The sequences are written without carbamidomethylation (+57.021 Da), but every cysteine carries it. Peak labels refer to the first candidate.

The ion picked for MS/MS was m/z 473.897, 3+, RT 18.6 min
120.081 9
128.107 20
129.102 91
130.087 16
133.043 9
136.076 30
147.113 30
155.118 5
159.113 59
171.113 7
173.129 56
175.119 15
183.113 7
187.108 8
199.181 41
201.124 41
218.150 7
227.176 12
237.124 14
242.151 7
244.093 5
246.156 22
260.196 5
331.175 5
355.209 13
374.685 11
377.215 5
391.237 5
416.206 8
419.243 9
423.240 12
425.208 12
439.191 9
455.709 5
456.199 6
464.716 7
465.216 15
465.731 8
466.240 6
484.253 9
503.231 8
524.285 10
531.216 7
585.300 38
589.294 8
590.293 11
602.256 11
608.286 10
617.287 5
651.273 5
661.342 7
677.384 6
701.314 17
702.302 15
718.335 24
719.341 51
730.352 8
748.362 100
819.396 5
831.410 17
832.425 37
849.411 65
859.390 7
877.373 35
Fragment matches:
147.113,y1 +K
465.216,y4 +CTG
651.273,y6 +AD
877.373,y8 +PE
439.191,y8++
503.231,y9++ +K
617.287,y11++ +EV
187.108,b2 +SV
129.102,y1-H2O
130.087,y1-NH3
608.286,y11-H2O++
159.113,a2
133.043,Imm-C(cam)
Leading candidate: SVEVKPEADCTGK
Confidence: very strong
Other contenders: none in contention
Modified residues: only the fixed ones
Formula: C58H98N16O23S
Monoisotopic mass: 1418.6711 Da
Matched intensity: 26%
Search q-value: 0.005
Neutral mass: 1418.669 Da

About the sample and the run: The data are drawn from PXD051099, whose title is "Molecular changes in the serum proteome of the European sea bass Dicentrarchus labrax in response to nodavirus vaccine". The sample originates from Dicentrarchus labrax. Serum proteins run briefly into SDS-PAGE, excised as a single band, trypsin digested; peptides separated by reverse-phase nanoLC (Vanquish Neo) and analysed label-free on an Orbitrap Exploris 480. Protein digestion was performed with trypsin. The data come from Orbitrap Exploris 480.